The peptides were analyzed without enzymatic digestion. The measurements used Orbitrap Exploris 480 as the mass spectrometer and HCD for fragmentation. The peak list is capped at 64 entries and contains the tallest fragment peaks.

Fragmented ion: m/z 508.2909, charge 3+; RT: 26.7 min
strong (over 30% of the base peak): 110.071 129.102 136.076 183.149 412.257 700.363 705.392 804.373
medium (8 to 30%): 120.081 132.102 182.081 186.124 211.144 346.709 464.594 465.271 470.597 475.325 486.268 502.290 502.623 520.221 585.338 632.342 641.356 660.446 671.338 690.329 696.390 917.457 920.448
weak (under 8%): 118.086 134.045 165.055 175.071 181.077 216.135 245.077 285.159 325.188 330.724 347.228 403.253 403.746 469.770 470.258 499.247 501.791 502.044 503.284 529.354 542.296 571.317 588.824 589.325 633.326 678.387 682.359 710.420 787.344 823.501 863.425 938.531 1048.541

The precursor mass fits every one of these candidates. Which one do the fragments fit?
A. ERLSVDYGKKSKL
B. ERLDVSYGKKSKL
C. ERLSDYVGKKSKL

Final answer: A, ERLSVDYGKKSKL. The number of matched b and y ions is 18 for A, 14 for B and 12 for C.

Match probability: 0.99
Assigned peaks: y1 (132.102), Y immonium (136.076), internal GK (186.124), internal KS (216.135), y6++ (330.724), y3 (347.228), y7-H2O++ (403.253), y7-NH3++ (403.746), y7++ (412.257), y8++ (469.770), y4 (475.325), b4 (486.268), p-H2O+++ (502.290), p-NH3+++ (502.623), b5 (585.338), b10++ (588.824), b10++ 13C (589.325), b11++ (632.342), y6 (660.446), b6-H2O (682.359), b12++ (696.390), b6 (700.363), y7 (823.501), b7 (863.425), b8 (920.448), y8 (938.531), b9 (1048.541)